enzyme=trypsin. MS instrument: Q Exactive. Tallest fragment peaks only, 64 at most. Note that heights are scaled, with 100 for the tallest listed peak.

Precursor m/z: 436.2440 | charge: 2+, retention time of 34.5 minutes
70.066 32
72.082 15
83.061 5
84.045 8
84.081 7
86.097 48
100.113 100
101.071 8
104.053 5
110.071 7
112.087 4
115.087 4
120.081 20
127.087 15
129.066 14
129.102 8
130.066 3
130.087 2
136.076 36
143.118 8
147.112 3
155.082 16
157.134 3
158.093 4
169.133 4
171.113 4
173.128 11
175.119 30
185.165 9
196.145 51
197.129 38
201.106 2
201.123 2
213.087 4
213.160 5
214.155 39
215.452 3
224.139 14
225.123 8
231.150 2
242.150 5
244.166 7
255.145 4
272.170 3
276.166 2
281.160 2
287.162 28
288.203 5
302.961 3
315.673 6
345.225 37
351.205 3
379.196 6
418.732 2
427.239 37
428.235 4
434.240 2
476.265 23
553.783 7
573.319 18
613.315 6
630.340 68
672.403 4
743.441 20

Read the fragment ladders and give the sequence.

For the precursor at m/z 436.2440 in charge state 2+, the neutral mass is 870.473 Da.

With water plus a proton (19.018) as the starting point, the y ladder from the C-terminus reads:
y1 175.119: +156.101 = R
y2 288.203: +113.084 = L/I
y3 345.225: +57.022 = G
y4 476.265: +131.040 = M
y5 573.319: +97.054 = P
y6 630.340: +57.021 = G
The gap from the last y ion to the whole peptide (MH+) is 241.14, which corresponds to a mass that would fit L/I + Q

So far the sequence reads {241.14}GPMGLR, with masses in place of the unread parts. Read L as L or I.

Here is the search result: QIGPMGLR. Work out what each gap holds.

QI weighs 241.143, for the gap of 241.14.
The whole peptide comes to 870.475 Da, against 870.473 measured.

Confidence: 99%
Assignments:
y1: 175.119
y2: 288.203
y3: 345.225
y4: 476.265
y5: 573.319
y5++: 287.162
y6: 630.340
y6++: 315.673
b2: 242.150
y1-NH3: 158.093
y6-NH3: 613.315
b2-H2O: 224.139
b2-NH3: 225.123
b3-H2O: 281.160
b4-NH3: 379.196
a1: 101.071
a2: 214.155
precursor-H2O++: 427.239
int GP-CO: 127.087
int IG-CO: 143.118
int GP: 155.082
int IG: 171.113
imm P: 70.066
imm Q-NH3: 84.045
imm L/I: 86.097
imm M: 104.053
imm R-NH3: 112.087